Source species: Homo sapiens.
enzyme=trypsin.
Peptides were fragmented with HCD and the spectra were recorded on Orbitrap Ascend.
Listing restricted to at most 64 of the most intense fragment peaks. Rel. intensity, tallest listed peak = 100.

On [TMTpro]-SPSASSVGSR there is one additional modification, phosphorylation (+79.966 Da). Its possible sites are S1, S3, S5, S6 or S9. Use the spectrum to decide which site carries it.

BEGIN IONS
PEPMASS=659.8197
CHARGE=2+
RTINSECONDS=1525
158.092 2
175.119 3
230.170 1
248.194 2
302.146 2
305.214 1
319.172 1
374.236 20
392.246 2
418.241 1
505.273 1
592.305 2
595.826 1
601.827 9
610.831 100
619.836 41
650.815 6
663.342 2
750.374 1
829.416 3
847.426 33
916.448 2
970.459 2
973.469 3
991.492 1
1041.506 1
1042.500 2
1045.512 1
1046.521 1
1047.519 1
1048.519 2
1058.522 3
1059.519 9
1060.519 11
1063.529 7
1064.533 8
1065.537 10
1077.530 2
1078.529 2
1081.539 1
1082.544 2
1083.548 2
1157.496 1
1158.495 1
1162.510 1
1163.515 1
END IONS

ion(s): y8 at 750.374 and y9 at 847.426 | fits: S1 | does not fit: S3. Supporting ion data: y6 at 592.305, y7 at 663.342 and y9 at 847.426. Fit: S1, not S5. S1 accounts for y6 at 592.305, y7 at 663.342 and y9 at 847.426, which S6 cannot do. The modified site is S1, giving [TMTpro]-S[Phospho]PSASSVGSR.

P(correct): 99%
Assigned peaks:
158.092: y1-NH3
175.119: y1
302.146: y3-NH3
305.214: tag ion
319.172: y3
418.241: y4
505.273: y5
592.305: y6
610.831: parent-H3PO4 2+
650.815: parent-H2O 2+
663.342: y7
750.374: y8
829.416: y9-H2O
847.426: y9